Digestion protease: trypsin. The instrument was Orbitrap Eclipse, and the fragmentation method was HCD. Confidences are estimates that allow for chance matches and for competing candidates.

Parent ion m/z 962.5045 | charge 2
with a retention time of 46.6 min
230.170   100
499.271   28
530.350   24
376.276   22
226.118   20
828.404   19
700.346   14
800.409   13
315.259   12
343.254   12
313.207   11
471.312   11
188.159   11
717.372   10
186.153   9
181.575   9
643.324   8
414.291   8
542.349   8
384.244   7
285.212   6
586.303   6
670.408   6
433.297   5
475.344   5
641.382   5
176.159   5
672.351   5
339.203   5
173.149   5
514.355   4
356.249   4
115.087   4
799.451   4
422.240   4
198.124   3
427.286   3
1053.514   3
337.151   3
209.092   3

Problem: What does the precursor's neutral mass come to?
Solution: Computed: 1922.994 Da. Method: (m/z − 1.00728) × 2.

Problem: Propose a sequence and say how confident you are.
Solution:
  [TMT6plex]-LAGAQESM[Oxidation]C[Carbamidomethyl]QQVK[TMT6plex] - very strong, 99%

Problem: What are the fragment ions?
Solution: 230.170 is tag ion | 315.259 is a1 | 343.254 is b1 | 376.276 is y1 | 414.291 is b2 | 471.312 is b3 | 475.344 is y2 | 514.355 is a4 | 542.349 is b4 | 670.408 is b5 | 799.451 is b6

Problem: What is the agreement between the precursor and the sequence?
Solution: -0.8 ppm, based on a calculated m/z of 962.5053.